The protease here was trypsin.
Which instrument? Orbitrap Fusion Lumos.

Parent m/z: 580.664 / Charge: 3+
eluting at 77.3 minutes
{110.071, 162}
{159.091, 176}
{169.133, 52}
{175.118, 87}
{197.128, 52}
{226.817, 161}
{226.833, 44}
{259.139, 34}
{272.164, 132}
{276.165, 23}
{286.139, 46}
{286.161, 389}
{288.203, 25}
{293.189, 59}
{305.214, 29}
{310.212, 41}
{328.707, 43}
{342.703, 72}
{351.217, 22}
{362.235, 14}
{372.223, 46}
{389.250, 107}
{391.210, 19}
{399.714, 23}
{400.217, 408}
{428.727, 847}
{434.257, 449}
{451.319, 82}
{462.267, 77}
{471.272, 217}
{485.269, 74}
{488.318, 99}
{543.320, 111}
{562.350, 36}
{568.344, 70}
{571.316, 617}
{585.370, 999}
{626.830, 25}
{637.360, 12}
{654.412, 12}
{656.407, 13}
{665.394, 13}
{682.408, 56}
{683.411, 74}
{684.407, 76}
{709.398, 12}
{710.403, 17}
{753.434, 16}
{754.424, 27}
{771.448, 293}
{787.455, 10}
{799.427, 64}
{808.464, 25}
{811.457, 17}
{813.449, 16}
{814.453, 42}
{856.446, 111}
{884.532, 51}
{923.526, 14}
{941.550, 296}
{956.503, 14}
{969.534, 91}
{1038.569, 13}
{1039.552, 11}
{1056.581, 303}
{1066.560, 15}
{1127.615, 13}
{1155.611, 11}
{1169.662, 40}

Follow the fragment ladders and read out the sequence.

The precursor, m/z 580.664 with charge state 3+, has neutral mass 1738.970 Da.

y series, read from the C-terminus, starting from water plus a proton (19.018):
y1 175.118: +156.100 = R
y2 276.165: +101.047 = T
y3 389.250: +113.085 = L/I
y4 488.318: +99.068 = V
y5 585.370: +97.052 = P
y6 771.448: +186.078 = W
y7 884.532: +113.084 = L/I
y8 941.550: +57.018 = G
y9 1056.581: +115.031 = D
y10 1169.662: +113.081 = L/I
From the last y ion to the whole peptide (MH+): 570.32 = possibly E + H, after taking off the terminal +304.21

Starting from a proton (1.007), the b series reads from the N-terminus:
b1 434.257: +433.250 = E with the terminal +304.21
b2 571.316: +137.059 = H
b4 799.427: +228.111 = possibly D + L/I, or E + V, or M + P
b5 856.446: +57.019 = G
b6 969.534: +113.088 = L/I
b7 1155.611: +186.077 = W

The matching peptide is [TMTpro]-EHIDGLWPVLTR; 1738.969 Da is its calculated mass. The masses do not tell L from I, so that choice is not read from the ladders.

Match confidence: confident, 99%
Fragment matches:
m/z 175.118: y1 +R
m/z 276.165: y2 +T
m/z 389.250: y3 +L
m/z 488.318: y4 +V
m/z 585.370: y5 +P
m/z 293.189: y5++
m/z 771.448: y6 +W
m/z 884.532: y7 +L
m/z 941.550: y8 +G
m/z 1056.581: y9 +D
m/z 1169.662: y10 +I
m/z 434.257: b1 +[TMTpro]-E
m/z 571.316: b2 +H
m/z 286.161: b2++
m/z 342.703: b3++ +I
m/z 799.427: b4 +D
m/z 400.217: b4++
m/z 856.446: b5 +G
m/z 428.727: b5++
m/z 969.534: b6 +L
m/z 485.269: b6++
m/z 1155.611: b7 +W
m/z 626.830: b8++ +P
m/z 259.139: y2-NH3
m/z 372.223: y3-NH3
m/z 568.344: y5-NH3
m/z 753.434: y6-H2O
m/z 754.424: y6-NH3
m/z 1038.569: y9-H2O
m/z 1039.552: y9-NH3
m/z 391.210: b4-H2O++
m/z 543.320: a2
m/z 656.407: a3
m/z 1127.615: a7
m/z 169.133: int(PV-CO)
m/z 197.128: int(PV)
m/z 286.139: int(IDG)
m/z 310.212: int(PVL)
m/z 110.071: immonium H
m/z 159.091: immonium W
m/z 305.214: tag ion